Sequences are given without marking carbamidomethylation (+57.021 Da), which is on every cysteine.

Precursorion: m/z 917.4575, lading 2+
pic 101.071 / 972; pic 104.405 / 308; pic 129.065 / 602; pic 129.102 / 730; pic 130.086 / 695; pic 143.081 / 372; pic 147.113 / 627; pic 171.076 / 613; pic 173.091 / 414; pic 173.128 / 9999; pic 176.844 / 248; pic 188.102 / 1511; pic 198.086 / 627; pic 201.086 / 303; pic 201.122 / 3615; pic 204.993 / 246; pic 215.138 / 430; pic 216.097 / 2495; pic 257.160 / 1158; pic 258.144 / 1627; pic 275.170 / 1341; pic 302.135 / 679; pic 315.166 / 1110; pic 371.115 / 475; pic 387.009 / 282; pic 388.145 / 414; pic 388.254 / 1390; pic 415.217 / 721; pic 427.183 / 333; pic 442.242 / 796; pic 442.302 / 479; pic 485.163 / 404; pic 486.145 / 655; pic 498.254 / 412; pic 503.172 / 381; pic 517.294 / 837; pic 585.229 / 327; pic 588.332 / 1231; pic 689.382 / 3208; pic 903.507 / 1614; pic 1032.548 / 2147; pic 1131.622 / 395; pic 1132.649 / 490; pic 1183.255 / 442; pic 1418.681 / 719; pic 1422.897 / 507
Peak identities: [(147.11, "y1 +K"), (275.17, "y2 +Q"), (388.25, "y3 +I"), (517.29, "y4 +E"), (588.33, "y5 +A"), (689.38, "y6 +T"), (903.51, "y8 +TI"), (1032.55, "y9 +E"), (1131.62, "y10 +V"), (1418.68, "y13 +GDD"), (201.12, "b2 +TV"), (315.17, "b3 +N"), (129.10, "y1-H2O"), (130.09, "y1-NH3"), (257.16, "y2-H2O"), (258.14, "y2-NH3"), (173.13, "a2"), (173.09, "TA internal"), (188.10, "NT-CO internal"), (198.09, "NT-H2O internal"), (201.09, "AE internal"), (215.14, "TI internal"), (216.10, "NT internal"), (302.14, "TAE internal"), (388.15, "NTGD internal"), (415.22, "ITAE internal"), (101.07, "imm(Q)")]
Assignment: TVNTGDDVETITAEIQK
Posterior probability: 0.99
Also possible: none close
Modifications: none; Elemental formula: C76H128N20O32; Calculated monoisotopic mass: 1832.9004 Da; Matched intensity: 83%; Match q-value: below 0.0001; Precursor neutral mass: 1832.900 Da; Stretches of unproven order: T1-V2, G5-D7, T10-I11

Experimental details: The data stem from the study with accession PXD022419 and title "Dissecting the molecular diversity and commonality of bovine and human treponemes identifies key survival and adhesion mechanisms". Experimental condition: material: cell pellet. The proteins had been digested by trypsin. MS instrument: Q Exactive.